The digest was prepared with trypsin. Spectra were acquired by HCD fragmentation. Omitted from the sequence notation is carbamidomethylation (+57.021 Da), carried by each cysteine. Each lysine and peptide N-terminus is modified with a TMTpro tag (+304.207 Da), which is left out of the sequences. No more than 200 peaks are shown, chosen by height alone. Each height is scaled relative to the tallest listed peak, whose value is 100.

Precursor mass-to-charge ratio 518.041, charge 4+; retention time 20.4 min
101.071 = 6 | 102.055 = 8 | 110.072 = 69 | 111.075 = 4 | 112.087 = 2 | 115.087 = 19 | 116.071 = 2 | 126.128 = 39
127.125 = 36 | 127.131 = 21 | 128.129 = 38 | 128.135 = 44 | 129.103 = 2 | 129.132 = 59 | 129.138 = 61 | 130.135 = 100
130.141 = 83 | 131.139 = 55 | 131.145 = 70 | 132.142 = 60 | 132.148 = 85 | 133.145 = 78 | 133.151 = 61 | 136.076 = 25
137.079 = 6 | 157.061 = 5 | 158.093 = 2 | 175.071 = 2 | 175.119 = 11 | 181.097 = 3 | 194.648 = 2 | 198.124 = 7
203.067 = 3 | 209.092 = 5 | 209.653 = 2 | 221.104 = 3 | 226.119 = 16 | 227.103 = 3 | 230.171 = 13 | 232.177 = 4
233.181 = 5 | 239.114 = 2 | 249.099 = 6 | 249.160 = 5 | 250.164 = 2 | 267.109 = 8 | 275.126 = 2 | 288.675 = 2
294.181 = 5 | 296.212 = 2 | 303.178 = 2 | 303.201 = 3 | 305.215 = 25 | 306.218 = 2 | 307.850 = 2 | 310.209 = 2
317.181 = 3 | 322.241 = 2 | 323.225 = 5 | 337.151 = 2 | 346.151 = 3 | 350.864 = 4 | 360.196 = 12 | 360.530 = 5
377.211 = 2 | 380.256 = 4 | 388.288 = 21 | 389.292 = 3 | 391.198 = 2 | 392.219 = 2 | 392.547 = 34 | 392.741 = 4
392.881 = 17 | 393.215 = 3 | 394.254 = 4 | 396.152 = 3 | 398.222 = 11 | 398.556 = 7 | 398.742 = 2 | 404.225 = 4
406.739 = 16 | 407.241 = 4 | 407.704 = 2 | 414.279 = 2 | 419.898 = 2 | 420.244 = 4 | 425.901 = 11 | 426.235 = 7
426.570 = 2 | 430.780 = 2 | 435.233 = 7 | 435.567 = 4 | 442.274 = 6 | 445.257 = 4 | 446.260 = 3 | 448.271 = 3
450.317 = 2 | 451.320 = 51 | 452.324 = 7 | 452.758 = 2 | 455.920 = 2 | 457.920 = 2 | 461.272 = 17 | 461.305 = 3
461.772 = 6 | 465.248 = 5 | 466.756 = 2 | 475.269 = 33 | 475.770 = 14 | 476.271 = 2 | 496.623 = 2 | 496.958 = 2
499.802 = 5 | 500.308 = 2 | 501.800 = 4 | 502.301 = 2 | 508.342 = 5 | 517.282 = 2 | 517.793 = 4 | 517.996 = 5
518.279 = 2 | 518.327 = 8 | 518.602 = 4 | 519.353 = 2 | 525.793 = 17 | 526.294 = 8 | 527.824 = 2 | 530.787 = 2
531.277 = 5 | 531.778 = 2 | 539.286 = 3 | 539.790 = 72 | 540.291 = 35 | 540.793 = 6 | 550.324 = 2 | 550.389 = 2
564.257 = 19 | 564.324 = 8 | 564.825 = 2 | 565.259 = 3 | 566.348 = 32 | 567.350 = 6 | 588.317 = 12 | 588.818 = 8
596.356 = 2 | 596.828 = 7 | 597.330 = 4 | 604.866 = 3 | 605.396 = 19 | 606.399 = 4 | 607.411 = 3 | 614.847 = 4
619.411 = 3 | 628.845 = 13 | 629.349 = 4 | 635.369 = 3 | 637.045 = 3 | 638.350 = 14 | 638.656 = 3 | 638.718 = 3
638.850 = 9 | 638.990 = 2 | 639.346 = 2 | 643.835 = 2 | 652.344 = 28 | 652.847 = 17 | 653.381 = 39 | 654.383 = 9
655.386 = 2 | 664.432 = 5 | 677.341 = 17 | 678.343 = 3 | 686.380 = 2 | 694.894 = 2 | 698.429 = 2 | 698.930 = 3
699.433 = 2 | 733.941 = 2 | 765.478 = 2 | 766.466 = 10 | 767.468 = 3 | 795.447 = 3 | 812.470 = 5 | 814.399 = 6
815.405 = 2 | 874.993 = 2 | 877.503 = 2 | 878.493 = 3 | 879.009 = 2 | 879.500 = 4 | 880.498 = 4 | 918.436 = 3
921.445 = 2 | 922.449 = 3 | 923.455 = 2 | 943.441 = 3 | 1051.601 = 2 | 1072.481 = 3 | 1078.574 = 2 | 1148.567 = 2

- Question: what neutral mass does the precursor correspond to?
  Mass (neutral) 2068.135 Da, computed as (m/z − 1.00728) × 4.

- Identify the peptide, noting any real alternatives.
  DRVHHEPQLSDK, 99%

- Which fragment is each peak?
  101.071 immonium Q; 102.055 immonium E; 110.072 immonium H; 111.075 immonium H M+1; 112.087 immonium R-NH3; 126.128 reporter ion; 127.125 reporter ion; 127.131 reporter ion; 128.129 reporter ion; 128.135 reporter ion; 129.132 reporter ion; 129.138 reporter ion; 130.135 reporter ion; 130.141 reporter ion; 131.139 reporter ion; 131.145 reporter ion; 132.142 reporter ion; 132.148 reporter ion; 133.145 reporter ion; 133.151 reporter ion; 175.071 int(SD-CO); 198.124 int(PQ-CO); 203.067 int(SD); 209.092 int(EP-H2O); 226.119 int(PQ); 227.103 int(EP); 239.114 int(HE-CO); 249.099 int(HE-H2O); 267.109 int(HE); 275.126 int(HH); 288.675 b2++; 305.215 cleaved tag; 306.218 cleaved tag M+1; 317.181 b5+++; 360.196 b6+++; 360.530 b6+++ M+1; 392.547 b7+++; 392.881 b7+++ M+1; 393.215 b7+++ M+2; 398.222 b4-NH3++; 406.739 b4++; 407.241 b4++ M+1; 419.898 y8+++; 420.244 b1; 426.235 int(PQLS); 435.233 b8+++; 435.567 b8+++ M+1; 451.320 y1; 452.324 y1 M+1; 466.756 b5-NH3++; 475.269 b5++; 475.770 b5++ M+1; 476.271 b5++ M+2; 530.787 b6-H2O++; 531.277 b6-NH3++; 531.778 b6-NH3++ M+1; 539.790 b6++; 540.291 b6++ M+1; 540.793 b6++ M+2; 566.348 y2; 567.350 y2 M+1; 588.317 b7++; 588.818 b7++ M+1; 635.369 y3-H2O; 643.835 b8-NH3++; 652.344 b8++; 652.847 b8++ M+1; 653.381 y3; 654.383 y3 M+1; 655.386 y3 M+2; 766.466 y4; 767.468 y4 M+1; 795.447 b4-NH3; 812.470 b4; 877.503 y5-NH3; 1078.574 b6

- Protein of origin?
  Calumenin (CALU, O43852, Homo sapiens), residues 26 to 37.

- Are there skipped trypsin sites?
  1, C-terminal to R2.